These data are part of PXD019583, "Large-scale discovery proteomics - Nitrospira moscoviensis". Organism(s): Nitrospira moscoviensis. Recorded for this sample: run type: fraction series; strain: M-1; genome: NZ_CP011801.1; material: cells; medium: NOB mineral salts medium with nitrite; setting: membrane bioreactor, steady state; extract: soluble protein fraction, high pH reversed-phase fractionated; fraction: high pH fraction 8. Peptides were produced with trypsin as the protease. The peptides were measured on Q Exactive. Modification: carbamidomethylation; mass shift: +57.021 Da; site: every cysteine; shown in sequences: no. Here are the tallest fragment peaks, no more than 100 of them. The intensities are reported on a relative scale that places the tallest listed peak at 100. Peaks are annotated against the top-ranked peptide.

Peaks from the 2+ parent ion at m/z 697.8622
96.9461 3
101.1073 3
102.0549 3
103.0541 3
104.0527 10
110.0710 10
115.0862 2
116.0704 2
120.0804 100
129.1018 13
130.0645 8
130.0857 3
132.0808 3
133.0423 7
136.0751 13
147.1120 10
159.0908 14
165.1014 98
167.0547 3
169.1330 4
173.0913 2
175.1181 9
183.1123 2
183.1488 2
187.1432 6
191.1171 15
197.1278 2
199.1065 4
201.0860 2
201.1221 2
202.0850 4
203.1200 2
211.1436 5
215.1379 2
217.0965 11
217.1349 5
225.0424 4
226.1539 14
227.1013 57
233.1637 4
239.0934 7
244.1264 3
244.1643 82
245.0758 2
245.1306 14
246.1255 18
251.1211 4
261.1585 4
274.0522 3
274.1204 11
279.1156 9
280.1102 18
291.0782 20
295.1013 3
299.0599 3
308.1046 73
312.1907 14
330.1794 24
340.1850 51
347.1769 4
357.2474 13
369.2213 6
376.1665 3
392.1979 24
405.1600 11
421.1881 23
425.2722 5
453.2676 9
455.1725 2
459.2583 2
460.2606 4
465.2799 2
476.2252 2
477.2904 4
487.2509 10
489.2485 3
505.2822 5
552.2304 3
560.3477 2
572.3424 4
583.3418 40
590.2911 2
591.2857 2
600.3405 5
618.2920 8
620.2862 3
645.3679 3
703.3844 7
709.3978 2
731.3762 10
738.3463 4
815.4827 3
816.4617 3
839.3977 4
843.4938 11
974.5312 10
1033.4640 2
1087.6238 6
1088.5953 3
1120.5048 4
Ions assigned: 147.1120 -> y1 +K, 244.1643 -> y2 +P, 357.2474 -> y3 +I, 583.3418 -> y5 +PE, 843.4938 -> y7 +FL, 974.5312 -> y8 +M, 1087.6238 -> y9 +L, 308.1046 -> b2 +FC, 421.1881 -> b3 +L, 552.2304 -> b4 +M, 129.1018 -> y1-H2O, 130.0857 -> y1-NH3, 226.1539 -> y2-H2O, 280.1102 -> a2, 340.1850 -> LPE internal, 392.1979 -> LMF internal, 405.1600 -> CLM internal, 453.2676 -> LPEI internal, 487.2509 -> FLPE internal, 489.2485 -> MFLP internal, 505.2822 -> LMFL internal, 101.1073 -> imm(K), 102.0549 -> imm(E), 104.0527 -> imm(M), 120.0804 -> imm(F), 133.0423 -> imm(C(cam))
Shortlist: {"FCLMFLPEIPK": "confident"}
Calculated mass: 1393.7138 Da | Share of listed intensity explained: 50% | Bonds covered: 7 of 10 | Organism: Nitrospira moscoviensis | Precursor neutral mass: 1393.710 Da | Order taken from the database: F1-C2, F5-L6, P7-E8